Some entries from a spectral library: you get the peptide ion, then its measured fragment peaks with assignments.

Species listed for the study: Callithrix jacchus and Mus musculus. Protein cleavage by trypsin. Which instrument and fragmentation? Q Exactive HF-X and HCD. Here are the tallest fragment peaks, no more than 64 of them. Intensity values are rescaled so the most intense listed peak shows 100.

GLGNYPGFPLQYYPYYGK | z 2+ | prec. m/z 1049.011
147.076 : 17
147.112 : 8 [y1]
155.081 : 15 [int(PG)]
159.091 : 11
171.112 : 18 [b2]
172.071 : 8 [int(GN)]
175.119 : 18
183.149 : 9 [int(PL-28)]
204.086 : 11
204.134 : 24 [y2]
211.144 : 10 [int(PL)]
217.082 : 11
227.102 : 9
228.133 : 14 [b3]
242.149 : 9 [int(LQ)]
261.123 : 16 [int(YP)]
261.159 : 17
273.052 : 7
273.087 : 8
289.154 : 11
290.080 : 20
293.113 : 7
297.155 : 10
302.148 : 14 [int(PGF)]
308.090 : 16
322.154 : 10
339.201 : 20 [int(PLQ)]
342.176 : 11 [b4]
347.131 : 14
367.196 : 31 [y3]
375.128 : 36
392.155 : 8
418.137 : 9
424.186 : 7 [int(YYP)]
460.218 : 31
477.247 : 20 [a5]
488.213 : 18 [b5-17]
502.271 : 14
505.239 : 26 [b5]
533.273 : 10
552.373 : 12
627.312 : 100 [y5]
646.338 : 9
665.328 : 14 [int(PLQYY)]
727.300 : 8
761.362 : 8
789.358 : 9 [b8-17]
790.375 : 29 [y6]
797.383 : 7
803.398 : 12
806.374 : 9 [b8]
953.432 : 23 [y7]
964.466 : 8
966.472 : 22
967.462 : 9
1032.487 : 8
1064.468 : 9 [y8-17]
1081.484 : 10 [y8]
1269.537 : 7
1291.633 : 60 [y10]
1368.599 : 10
1495.702 : 9 [y12]
1592.778 : 58 [y13]
1594.759 : 13
Confidence in the match: 99%

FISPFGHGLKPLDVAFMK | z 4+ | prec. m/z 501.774
147.113 : 24 [y1]
157.097 : 23 [int(SP-28)]
159.091 : 8
173.128 : 11 [int(IS-28)]
175.118 : 9
183.149 : 16 [int(PL-28)]
185.092 : 12 [int(SP)]
187.107 : 5
187.144 : 23
195.088 : 7 [int(GH)]
199.179 : 5
201.124 : 9 [int(IS)]
207.112 : 5
211.144 : 8 [int(PL)]
215.139 : 13
217.133 : 11 [int(PF-28)]
225.159 : 8
233.164 : 100 [a2]
245.129 : 5 [int(PF)]
247.144 : 5
252.107 : 4 [int(GHG)]
261.159 : 14 [b2]
278.153 : 14 [y2]
286.140 : 5 [int(DVA)]
304.223 : 4
314.145 : 5
326.170 : 14 [int(PLD)]
365.191 : 4 [int(GHGL)]
369.208 : 4
425.221 : 11 [y3]
432.254 : 4
460.748 : 12 [y8^2]
464.212 : 4
496.263 : 12
508.227 : 5
512.257 : 7
529.344 : 4
547.284 : 6
552.968 : 5 [y15^3]
577.301 : 6
581.316 : 4
582.313 : 5
595.325 : 14 [y5]
609.315 : 8 [int(PFGHGL)]
640.351 : 5
643.344 : 5 [int(PLDVAF)]
660.365 : 9
668.354 : 6
676.378 : 11
678.351 : 5
690.389 : 5
696.343 : 11
706.374 : 4
706.891 : 5 [y13^2]
707.366 : 5
710.352 : 20 [y6]
725.474 : 6
737.408 : 5
780.422 : 11 [y14^2]
789.463 : 11
823.436 : 10 [y7]
829.442 : 5
920.488 : 31 [y8]
922.479 : 4
Confidence in the match: 99%

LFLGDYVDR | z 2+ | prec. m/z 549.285
84.045 : 8
84.081 : 10
86.097 : 100 [immonium L/I]
87.056 : 4
88.040 : 3 [immonium D]
101.071 : 7
102.055 : 6
104.053 : 4
110.071 : 10
112.087 : 2 [immonium R-17]
115.087 : 2
120.081 : 35 [immonium F]
129.066 : 2
129.102 : 12
130.065 : 2
130.086 : 5
131.081 : 2
131.118 : 2
134.027 : 2
136.075 : 19 [immonium Y]
143.117 : 2 [int(LG-28)]
147.112 : 8
157.133 : 3
158.091 : 2 [y1-17]
159.077 : 2
159.092 : 7
169.133 : 2
171.113 : 2 [int(LG)]
173.128 : 4
175.119 : 18 [y1]
183.112 : 2
183.149 : 4
185.128 : 3
187.144 : 2
197.128 : 3
199.180 : 11
200.103 : 2
201.123 : 7
211.143 : 2
213.294 : 2
215.139 : 8
226.118 : 2
227.175 : 4
229.118 : 4
229.154 : 5
233.164 : 32 [a2]
242.150 : 4
261.159 : 16 [b2]
272.172 : 3
286.140 : 2 [int(LGD)]
322.186 : 2
513.352 : 2
552.276 : 9 [y4]
555.325 : 4
569.405 : 2
590.334 : 2
642.392 : 2
667.301 : 3 [y5]
682.491 : 2
724.325 : 15 [y6]
755.477 : 3
837.408 : 15 [y7]
870.446 : 2
984.476 : 2 [y8]
Confidence in the match: 99%